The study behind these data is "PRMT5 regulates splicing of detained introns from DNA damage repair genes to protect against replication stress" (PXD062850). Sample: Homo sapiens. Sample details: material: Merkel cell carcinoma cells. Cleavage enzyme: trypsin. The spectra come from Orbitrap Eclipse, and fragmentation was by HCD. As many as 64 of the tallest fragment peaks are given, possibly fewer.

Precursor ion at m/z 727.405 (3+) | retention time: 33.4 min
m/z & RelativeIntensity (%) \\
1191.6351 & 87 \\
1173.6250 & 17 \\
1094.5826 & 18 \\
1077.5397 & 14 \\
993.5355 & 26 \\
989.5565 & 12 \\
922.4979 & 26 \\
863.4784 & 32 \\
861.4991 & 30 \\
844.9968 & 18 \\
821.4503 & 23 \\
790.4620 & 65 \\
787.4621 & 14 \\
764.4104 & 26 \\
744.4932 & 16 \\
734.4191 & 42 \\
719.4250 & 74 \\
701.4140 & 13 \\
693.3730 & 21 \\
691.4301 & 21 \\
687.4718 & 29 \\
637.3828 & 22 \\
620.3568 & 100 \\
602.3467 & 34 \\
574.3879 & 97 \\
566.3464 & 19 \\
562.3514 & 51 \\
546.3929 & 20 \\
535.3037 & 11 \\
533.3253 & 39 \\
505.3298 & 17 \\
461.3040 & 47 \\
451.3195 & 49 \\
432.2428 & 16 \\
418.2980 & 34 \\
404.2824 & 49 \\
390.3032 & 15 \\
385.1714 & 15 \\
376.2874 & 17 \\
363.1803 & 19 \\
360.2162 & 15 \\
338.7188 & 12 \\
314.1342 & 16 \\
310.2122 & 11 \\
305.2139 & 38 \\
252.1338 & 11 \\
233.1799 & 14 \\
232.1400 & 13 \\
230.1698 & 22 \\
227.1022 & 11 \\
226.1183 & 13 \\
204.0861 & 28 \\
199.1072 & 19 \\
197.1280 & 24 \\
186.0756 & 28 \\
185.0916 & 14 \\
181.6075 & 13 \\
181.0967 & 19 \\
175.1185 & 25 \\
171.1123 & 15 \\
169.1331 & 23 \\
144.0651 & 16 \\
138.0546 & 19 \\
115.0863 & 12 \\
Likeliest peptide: [+304.2071]-IDSVAAQPTATSPVVYTR
Confidence: 0.99
Species: Homo sapiens
Marked peaks:
* 169.13 = internal PV-CO
* 171.11 = internal VA
* 175.12 = y1+
* 181.10 = internal PT-H2O
* 185.09 = internal SP
* 197.13 = internal PV
* 199.11 = internal PT
* 226.12 = internal QP
* 305.21 = tag ion
* 390.30 = a1+
* 418.30 = b1+
* 505.33 = a2+
* 533.33 = b2+
* 602.35 = b3-H2O+
* 620.36 = b3+
* 691.43 = a4+
* 701.41 = b4-H2O+
* 719.43 = b4+
* 734.42 = y6+
* 790.46 = b5+
* 821.45 = y7+
* 861.50 = b6+
* 922.50 = y8+
* 989.56 = b7+
* 993.54 = y9+
* 1094.58 = y10+
* 1173.63 = y11-H2O+
* 1191.64 = y11+